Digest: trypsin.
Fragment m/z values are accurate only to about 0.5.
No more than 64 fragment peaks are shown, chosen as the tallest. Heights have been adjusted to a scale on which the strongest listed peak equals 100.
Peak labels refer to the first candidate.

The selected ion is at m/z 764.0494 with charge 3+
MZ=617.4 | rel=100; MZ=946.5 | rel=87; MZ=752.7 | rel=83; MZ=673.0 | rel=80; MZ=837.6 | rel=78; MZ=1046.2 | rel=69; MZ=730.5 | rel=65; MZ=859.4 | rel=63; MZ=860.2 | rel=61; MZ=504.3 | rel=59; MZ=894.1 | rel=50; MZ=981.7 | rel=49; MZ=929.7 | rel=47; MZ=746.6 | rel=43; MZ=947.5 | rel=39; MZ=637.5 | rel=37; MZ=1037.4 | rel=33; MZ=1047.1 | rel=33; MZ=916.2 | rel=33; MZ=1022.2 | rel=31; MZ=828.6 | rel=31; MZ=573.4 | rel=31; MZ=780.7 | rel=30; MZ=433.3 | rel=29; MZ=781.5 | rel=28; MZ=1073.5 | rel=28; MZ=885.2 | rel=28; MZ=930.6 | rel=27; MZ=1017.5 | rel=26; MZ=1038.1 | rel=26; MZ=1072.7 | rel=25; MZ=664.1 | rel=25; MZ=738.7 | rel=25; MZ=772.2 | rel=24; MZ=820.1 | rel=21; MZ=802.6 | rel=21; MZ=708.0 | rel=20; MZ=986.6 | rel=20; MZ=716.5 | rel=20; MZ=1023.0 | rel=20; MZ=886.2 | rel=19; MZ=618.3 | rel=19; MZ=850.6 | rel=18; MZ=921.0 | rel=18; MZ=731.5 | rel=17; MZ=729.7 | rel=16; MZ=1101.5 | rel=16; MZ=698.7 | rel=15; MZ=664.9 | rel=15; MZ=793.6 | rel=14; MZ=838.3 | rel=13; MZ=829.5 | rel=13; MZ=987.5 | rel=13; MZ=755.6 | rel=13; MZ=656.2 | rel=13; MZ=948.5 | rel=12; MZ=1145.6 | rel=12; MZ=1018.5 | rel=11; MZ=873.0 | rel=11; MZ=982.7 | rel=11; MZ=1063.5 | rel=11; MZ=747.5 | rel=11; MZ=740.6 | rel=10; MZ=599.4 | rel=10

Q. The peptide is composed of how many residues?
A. 21 residues.

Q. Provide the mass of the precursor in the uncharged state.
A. M = (m/z − 1.00728) × 3 = 2289.126 Da.

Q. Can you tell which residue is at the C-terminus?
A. Lysine (K)

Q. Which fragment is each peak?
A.
ion	m/z
y4	433.3
y5 +A	504.3
y6 +I	617.4
y7 +I	730.5
y9 +SE	946.5
y14 2+	738.7
y15 2+ +Q	802.6
y17 2+ +LN	916.2
y18 2+ +M	981.7
y19 2+ +E	1046.2
b11 2+	637.5
b12 2+ +A	673.0
b13 2+ +S	716.5
b14 2+ +E	780.7
b15 2+ +I	837.6
b16 2+ +I	894.1
b17 2+ +A	929.7
b18 2+ +N	986.6
b19 2+ +A	1022.2
b20 2+ +T	1072.7
y6-H2O	599.4
b20-H2O 2+	1063.5
y16 2+ or y8	859.4
b10 or y11	1145.6
y6 M+1	618.3
y7 M+1	731.5
y9 M+1	947.5

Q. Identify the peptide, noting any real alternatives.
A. AQEMLNQSKDQASEIIANATK (very high)

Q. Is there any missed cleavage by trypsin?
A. 1, on the C-terminal side of K9.

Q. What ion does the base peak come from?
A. The peak at m/z 617.4 is assigned to y6, which represents the last 6 residues (IANATK), charge 1+.